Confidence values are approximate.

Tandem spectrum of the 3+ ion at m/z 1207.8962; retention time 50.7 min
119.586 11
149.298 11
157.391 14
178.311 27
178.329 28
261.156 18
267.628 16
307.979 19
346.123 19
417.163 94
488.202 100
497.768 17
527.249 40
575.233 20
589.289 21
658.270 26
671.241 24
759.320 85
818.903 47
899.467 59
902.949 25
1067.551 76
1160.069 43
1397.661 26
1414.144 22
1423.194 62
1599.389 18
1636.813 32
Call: [Acetyl]-STDAASTTPAASEAPATASSPAPAADNTPAPAAAAAADNK [90%]
PTMs: acetylation on the N-terminus
Chemical formula: C149H237N43O62
Share of listed intensity explained: 79%
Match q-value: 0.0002
Neutral mass: 3620.667 Da
Order not fixed by the main ion series: S1-D3, P9-A14, P15-S20, P21-A22, P23-A25, D26-T28, P29-A30, P31-A34, A35-D38, N39-K40
Peaks accounted for: y2 (261.156); y6 (589.289); y10 (899.467); y12 (1067.551); y15 (1397.661); y18 (1636.813); y18++ (818.903); y20++ (902.949); y26++ (1160.069); y32++ (1423.194); b3 (346.123); b4 (417.163); b5 (488.202); b6 (575.233); b7-H2O (658.270); b8-H2O (759.320); internal-PAASEA (527.249)

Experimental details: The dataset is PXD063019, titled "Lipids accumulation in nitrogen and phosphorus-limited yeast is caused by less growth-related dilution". The study covers Yarrowia lipolytica and Rhodotorula toruloides. The sample: strain: IFO0880; material: cells; method: label-free data-dependent acquisition, Orbitrap Fusion Lumos. Digestion protease: trypsin. Note that fragmentation was by HCD.